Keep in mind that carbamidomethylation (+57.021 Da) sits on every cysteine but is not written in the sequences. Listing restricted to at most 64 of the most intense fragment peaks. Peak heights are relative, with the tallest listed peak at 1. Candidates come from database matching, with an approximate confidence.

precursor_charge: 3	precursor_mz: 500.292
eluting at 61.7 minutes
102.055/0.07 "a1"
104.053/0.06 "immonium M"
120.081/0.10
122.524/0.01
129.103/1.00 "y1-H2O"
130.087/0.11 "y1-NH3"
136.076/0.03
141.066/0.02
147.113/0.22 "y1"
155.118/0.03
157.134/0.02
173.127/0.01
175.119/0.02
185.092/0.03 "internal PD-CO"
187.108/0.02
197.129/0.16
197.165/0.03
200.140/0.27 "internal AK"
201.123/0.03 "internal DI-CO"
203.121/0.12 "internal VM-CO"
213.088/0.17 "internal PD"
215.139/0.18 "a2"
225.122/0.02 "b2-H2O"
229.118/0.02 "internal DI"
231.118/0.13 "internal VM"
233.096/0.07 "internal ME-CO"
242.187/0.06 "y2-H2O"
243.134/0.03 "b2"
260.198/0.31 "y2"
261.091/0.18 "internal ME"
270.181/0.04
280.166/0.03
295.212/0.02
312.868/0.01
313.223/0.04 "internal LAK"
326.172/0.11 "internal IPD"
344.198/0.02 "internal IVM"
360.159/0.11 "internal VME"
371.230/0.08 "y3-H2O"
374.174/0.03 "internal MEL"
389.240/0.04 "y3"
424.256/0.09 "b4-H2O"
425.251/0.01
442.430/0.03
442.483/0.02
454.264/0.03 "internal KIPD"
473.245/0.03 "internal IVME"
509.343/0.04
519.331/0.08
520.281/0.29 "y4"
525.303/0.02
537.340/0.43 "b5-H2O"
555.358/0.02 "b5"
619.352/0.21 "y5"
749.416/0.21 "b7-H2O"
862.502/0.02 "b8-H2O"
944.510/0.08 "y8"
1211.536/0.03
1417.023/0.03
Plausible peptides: {"ELAKIPDIVMELK": 0.99}
Modified residues: none; Molecular formula: C68H119N15O20S; Monoisotopic mass: 1497.8477 Da; Matched intensity: 86%; Bond coverage: 7 of 12; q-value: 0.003; Source protein: ABC transporter, substrate-binding protein, family 3 (FUT82_03680, A0A0B7GX12)

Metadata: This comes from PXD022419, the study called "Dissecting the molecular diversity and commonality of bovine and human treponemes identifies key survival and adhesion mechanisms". Cell pellets lysed in SDS/DTT with heating and sonication, FASP digestion with trypsin, desalted; nanoLC on a 50 cm C18 column with a 90 min gradient; Q Exactive data-dependent top-10 HCD. Experimental condition: material: cell pellet. Proteins were proteolysed with trypsin. MS/MS acquired on Q Exactive.